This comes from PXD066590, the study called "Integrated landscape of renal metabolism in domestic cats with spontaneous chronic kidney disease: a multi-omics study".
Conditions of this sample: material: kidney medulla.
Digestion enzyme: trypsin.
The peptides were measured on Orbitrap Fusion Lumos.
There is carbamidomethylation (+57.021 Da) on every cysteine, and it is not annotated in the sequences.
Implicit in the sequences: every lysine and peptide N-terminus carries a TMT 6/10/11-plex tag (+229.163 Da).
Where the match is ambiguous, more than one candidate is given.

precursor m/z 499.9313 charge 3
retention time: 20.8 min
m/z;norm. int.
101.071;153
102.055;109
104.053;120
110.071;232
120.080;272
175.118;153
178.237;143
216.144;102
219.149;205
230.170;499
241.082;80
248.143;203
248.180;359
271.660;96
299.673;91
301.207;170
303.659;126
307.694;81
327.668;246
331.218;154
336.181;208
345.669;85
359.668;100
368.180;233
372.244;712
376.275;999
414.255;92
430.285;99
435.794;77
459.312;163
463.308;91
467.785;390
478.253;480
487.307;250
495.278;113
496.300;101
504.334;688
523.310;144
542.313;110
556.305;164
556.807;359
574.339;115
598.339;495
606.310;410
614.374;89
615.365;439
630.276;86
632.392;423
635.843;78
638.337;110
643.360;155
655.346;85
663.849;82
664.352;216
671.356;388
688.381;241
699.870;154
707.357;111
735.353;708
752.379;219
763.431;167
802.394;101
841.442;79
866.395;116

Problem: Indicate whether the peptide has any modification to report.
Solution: Yes - oxidation on M2.

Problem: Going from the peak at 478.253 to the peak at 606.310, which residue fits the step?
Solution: The interval measures 128.057 and matches glutamine (Q), residue mass 128.059.

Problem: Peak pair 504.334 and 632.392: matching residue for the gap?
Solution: The residue matching the gap of 128.058 is glutamine (Q), residue mass 128.059.

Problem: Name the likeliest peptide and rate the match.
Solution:
#1 TM(+15.99)QEMQQK: near certain

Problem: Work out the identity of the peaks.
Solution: 376.28 (y1), 504.33 (y2), 632.39 (y3), 763.43 (y4), 331.22 (b1), 478.25 (b2), 606.31 (b3), 735.35 (b4), 866.40 (b5), 487.31 (y2-NH3), 615.37 (y3-NH3), 414.26 (b2-CH4SO), 542.31 (b3-CH4SO), 671.36 (b4-CH4SO), 802.39 (b5-CH4SO), 707.36 (a4), 101.07 (imm(Q)), 102.06 (imm(E)), 104.05 (imm(M)), 230.17 (tag ion)

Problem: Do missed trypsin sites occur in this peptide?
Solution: None present.

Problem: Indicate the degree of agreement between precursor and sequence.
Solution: Theoretical m/z = 499.9317, thus error = -0.8 ppm.

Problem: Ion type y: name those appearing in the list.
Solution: y1, y2, y3 and y4.